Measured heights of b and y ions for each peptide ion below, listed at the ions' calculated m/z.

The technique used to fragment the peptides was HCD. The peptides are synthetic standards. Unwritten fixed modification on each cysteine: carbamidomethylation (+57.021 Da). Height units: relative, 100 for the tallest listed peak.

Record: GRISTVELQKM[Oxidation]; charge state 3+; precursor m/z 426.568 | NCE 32
166.053 23 y1
214.130 11 b2
258.150 2 b5++
268.149 3 y4++
294.148 59 y2
327.214 4 b3
414.246 14 b4
422.207 20 y3
515.294 100 b5
535.291 23 y4
614.362 37 b6
664.333 22 y5
743.405 30 b7
856.489 1 b8

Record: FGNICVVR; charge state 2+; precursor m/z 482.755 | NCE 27
175.119 14 y1
205.097 27 b2
267.147 1 y4++
274.187 12 y2
319.140 42 b3
323.689 4 y5++
373.256 18 y3
380.710 6 y6++
409.221 1 y7++
432.224 7 b4
533.286 100 y4
592.255 1 b5
646.370 37 y5
691.323 1 b6
760.413 39 y6
790.392 1 b7
817.435 61 y7

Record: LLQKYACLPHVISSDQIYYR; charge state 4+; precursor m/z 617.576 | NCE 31
175.119 12 y1
227.175 8 b2
251.126 6 y3++
307.668 3 y4++
338.182 23 y2
355.234 5 b3
371.698 1 y5++
439.234 1 b7++
441.913 1 b11+++
483.329 2 b4
501.246 100 y3
612.832 15 b10++
614.330 38 y4
646.392 4 b5
662.366 15 b11++
690.849 1 y11++
717.429 3 b6
718.908 13 b12++
739.375 1 y12++
742.388 9 y5
762.424 5 b13++
863.453 17 b15++
877.460 3 b7
927.483 12 b16++
990.544 6 b8
992.983 1 y16++
1031.479 1 y8
1087.597 1 b9
1323.724 1 b11

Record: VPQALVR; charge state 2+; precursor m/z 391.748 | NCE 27
175.119 3 y1
197.128 3 b2
274.187 2 y2
293.687 1 y5++
325.187 1 b3
342.214 100 y6++
387.271 4 y3
396.224 1 b4
458.309 20 y4
509.308 1 b5
586.367 24 y5
683.420 14 y6